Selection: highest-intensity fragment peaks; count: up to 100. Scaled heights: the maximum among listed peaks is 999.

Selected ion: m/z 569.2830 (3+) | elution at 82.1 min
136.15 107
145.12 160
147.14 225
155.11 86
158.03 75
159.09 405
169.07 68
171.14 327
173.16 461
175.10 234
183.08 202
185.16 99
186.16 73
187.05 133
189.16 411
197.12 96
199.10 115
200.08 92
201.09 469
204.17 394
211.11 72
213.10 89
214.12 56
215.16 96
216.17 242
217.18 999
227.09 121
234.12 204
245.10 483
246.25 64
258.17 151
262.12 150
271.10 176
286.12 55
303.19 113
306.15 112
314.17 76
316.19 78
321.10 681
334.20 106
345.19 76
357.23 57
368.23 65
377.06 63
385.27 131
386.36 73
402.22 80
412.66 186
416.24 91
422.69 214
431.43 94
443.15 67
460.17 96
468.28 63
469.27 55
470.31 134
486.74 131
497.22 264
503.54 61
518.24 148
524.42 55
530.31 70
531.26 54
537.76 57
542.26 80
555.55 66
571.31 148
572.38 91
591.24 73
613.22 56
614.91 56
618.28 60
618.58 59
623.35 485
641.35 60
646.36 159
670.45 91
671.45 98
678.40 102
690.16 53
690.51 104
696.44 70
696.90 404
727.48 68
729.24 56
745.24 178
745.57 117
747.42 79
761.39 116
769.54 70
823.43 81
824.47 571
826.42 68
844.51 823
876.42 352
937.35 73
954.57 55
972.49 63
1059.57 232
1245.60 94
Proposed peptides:
1. TDPFWSKPESDLVGK: confident, 99%
PTMs: none | Formula: C78H116N18O25 | Theoretical neutral mass: 1704.8359 Da | Error: -5.1 ppm | Intensity explained: 36% | Bond coverage: 12 of 14 | Protein: Kinesin motor domain-containing protein (AB1Y20_009661, A0AB34K2N5) | Protein positions: 1108-1122 | Precursor neutral mass: 1704.827 Da | Order not fixed by the main ion series: T1-D2, S10-D11
Labelled peaks: 147.14 y1, 159.09 Imm-W, 189.16 a2, 199.10 b2-H2O, 204.17 y2, 217.18 b2, 303.19 y3, 314.17 b3, 416.24 y4, 422.69 y8++ or b7-H2O++, 443.15 b4-H2O, 486.74 y9++, 530.31 y10++, 618.28 y6, 623.35 y11++, 696.90 y12++, 745.57 y13++, 747.42 y7, 826.42 y8-H2O, 844.51 y8, 954.57 y9-H2O, 972.49 y9, 1059.57 y10, 1245.60 y11

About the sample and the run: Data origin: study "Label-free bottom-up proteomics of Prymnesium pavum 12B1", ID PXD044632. Material from Prymnesium parvum was analysed. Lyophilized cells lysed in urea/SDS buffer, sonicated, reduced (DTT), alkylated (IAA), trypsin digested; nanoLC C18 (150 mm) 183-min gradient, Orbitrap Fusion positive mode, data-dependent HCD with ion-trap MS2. Conditions of this sample: strain: 12B1; material: lyophilized cell pellet; extract: tryptic peptides (urea/SDS lysate). The proteins had been digested by trypsin. Mass spectrometer Orbitrap Fusion, fragmentation HCD. Low-resolution MS/MS; allow 0.5 m/z on fragment masses.